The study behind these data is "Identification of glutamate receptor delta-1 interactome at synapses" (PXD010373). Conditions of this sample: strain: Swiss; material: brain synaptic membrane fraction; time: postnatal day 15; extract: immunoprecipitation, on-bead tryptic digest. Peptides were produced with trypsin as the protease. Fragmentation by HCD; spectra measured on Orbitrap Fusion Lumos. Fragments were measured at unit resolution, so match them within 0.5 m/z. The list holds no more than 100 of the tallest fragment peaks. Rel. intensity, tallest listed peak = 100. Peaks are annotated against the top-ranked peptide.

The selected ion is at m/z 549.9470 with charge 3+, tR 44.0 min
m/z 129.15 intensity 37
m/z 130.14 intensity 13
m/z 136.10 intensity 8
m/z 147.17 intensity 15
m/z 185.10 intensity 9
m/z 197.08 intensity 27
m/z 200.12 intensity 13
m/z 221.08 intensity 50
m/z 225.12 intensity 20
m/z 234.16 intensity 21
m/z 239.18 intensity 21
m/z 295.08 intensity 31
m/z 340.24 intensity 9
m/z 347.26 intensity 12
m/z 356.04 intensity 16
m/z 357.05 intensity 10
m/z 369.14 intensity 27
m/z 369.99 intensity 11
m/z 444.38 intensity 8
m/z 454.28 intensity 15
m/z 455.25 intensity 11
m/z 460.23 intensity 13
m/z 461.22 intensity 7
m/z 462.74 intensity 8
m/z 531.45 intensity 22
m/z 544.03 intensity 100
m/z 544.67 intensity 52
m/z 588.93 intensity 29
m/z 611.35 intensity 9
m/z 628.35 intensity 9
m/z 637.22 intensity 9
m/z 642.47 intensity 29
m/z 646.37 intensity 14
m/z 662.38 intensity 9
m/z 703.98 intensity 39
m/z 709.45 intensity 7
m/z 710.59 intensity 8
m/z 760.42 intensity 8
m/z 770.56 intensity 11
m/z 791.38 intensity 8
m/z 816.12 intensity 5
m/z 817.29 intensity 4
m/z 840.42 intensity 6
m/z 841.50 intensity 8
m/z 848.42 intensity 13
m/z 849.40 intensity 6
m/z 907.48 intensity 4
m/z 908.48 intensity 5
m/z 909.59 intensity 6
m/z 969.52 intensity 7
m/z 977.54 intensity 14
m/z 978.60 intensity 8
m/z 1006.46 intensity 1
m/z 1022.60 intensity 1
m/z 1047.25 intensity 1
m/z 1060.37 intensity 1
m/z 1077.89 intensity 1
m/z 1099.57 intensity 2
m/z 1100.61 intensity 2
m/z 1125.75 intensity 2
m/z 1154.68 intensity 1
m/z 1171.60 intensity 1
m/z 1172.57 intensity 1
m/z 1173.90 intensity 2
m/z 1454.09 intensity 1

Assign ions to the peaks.
y1-H2O+ = 129.15, y1+ = 147.17, b2-NH3+ = 225.12, y2+ = 234.16, b3-NH3+ = 340.24, y3+ = 347.26, a4+ = 444.38, b4-H2O+ = 454.28, y4+ = 460.23, y5+ = 531.45, precursor-H2O+++ = 544.03, y11++ = 588.93, b12-H2O++ = 642.47, y12++ = 646.37, y6+ = 662.38, y13++ = 703.98, y14++ = 760.42, y7+ = 791.38, b8-NH3+ = 840.42, y8+ = 848.42, y8+ iso1 = 849.40, b9-NH3+ = 969.52, y9+ = 977.54, y9+ iso1 = 978.60

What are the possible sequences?
QLDDAKEGEMALLSK
Probability: 0.99
Runners-up: none close

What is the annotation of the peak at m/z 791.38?
The peak at m/z 791.38 comes from y7+, that is, the last 7 residues (EMALLSK), charge 1+.

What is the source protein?
Family with sequence similarity 184, member A (Fam184a, E9PW83), residues 346 to 360.